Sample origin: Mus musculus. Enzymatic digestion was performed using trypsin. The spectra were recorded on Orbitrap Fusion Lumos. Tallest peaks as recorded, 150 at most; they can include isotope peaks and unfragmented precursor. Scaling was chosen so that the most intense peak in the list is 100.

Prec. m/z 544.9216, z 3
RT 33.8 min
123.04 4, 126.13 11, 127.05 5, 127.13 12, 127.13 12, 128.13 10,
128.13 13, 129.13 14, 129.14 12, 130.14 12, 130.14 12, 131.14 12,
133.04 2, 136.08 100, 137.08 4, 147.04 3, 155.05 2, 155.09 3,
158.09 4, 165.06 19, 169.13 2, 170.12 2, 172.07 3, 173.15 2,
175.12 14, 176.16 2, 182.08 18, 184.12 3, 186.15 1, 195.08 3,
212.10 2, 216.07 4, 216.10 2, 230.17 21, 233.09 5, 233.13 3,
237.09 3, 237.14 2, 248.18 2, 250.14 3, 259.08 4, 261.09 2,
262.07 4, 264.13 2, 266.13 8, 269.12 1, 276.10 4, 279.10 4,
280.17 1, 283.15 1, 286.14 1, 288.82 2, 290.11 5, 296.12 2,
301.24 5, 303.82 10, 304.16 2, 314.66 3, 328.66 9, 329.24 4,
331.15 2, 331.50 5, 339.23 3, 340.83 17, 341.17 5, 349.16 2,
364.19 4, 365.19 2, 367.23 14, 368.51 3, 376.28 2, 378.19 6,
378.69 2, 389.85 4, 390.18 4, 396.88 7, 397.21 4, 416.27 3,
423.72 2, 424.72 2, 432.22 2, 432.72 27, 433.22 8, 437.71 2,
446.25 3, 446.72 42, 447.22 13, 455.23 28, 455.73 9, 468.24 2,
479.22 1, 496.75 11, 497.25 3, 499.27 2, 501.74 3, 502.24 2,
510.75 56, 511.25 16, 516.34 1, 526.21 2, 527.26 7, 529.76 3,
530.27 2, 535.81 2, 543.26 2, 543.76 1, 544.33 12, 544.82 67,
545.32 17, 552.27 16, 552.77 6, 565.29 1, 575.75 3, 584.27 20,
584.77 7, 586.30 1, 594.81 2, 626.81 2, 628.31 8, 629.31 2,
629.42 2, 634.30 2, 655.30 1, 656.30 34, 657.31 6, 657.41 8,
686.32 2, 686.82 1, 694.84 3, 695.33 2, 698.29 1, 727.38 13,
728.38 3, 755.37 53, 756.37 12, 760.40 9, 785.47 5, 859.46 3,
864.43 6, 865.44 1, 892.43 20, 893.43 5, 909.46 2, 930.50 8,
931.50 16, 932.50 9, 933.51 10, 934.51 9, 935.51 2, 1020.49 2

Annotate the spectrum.
reporter (126.13); reporter (127.13); reporter (127.13); reporter (128.13); reporter (128.13); reporter (129.13); reporter (129.14); reporter (130.14); reporter (130.14); reporter (131.14); imm C(cam) (133.04); imm Y (136.08); imm Y+i (137.08); int(GN) (172.07); y1 (182.08); b1(2+) (184.12); cleaved tag (230.17); int(VH) (237.14); b2(2+) (264.13); int(HQ) (266.13); int(QM[Oxidation]) (276.10); y2-NH3 (279.10); y2 (296.12); b3(2+) (328.66); a1 (339.23); int(VHQ) (365.19); b1 (367.23); b4(2+) (378.19); b4(2+)+i (378.69); b5-H2O(2+) (437.71); b5(2+) (446.72); b5(2+)+i (447.22); a2 (499.27); b6-H2O(2+) (501.74); b6-NH3(2+) (502.24); b6(2+) (510.75); b6(2+)+i (511.25); int(C[Carbamidomethyl]EVH) (526.21); b2 (527.26); b7-NH3(2+) (575.75); b7(2+) (584.27); b7(2+)+i (584.77); a3 (628.31); a3+i (629.31); b3 (656.30); b3+i (657.31); a4 (727.38); a4+i (728.38); b4 (755.37); b4+i (756.37); a5 (864.43); a5+i (865.44); b5 (892.43); b5+i (893.43); b6 (1020.49)

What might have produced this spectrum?
1. [TMT6plex]-HC[Carbamidomethyl]EVHQM[Oxidation]IGNY (prob. 99%)

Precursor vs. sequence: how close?
Referenced to the computed m/z of 544.9202, the error is +2.6 ppm.

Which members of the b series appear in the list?
b1, b2, b3, b4, b5, b6 and b7.